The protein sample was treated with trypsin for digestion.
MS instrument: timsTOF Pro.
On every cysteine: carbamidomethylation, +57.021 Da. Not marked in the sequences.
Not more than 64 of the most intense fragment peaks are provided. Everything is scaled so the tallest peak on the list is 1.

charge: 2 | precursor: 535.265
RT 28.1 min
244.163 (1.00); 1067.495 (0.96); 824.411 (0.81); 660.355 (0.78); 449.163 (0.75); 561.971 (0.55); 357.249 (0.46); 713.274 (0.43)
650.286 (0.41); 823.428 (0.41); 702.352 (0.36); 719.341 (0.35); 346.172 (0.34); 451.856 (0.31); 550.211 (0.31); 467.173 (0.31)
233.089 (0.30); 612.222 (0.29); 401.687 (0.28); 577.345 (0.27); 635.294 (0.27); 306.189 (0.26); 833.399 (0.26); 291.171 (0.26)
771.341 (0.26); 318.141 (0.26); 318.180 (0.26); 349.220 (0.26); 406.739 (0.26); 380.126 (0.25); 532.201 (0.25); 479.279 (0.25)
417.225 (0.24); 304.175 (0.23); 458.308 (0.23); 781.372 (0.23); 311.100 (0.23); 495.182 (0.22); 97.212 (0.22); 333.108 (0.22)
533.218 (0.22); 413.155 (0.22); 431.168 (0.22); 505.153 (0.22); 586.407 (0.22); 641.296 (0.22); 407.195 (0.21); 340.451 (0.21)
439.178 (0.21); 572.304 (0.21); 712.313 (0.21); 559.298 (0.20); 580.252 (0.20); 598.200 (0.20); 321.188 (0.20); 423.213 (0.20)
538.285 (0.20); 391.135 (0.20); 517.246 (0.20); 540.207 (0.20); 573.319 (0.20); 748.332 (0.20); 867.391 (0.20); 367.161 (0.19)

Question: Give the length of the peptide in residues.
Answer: Peptide length = 9 residues.

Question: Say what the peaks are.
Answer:
m/z 244.163: y2
m/z 346.172: b3-CH4SO
m/z 357.249: y3
m/z 573.319: y5
m/z 612.222: b5
m/z 660.355: y6
m/z 713.274: b6
m/z 823.428: y7

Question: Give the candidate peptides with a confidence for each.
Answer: VM[+15.9949]YSDTLPK (0.99)

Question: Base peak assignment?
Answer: The peak at m/z 244.163 is the ion y2, which here means the last 2 residues (PK), charge 1+.

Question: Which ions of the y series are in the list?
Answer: y2, y3, y5, y6 and y7.

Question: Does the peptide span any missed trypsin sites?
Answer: None.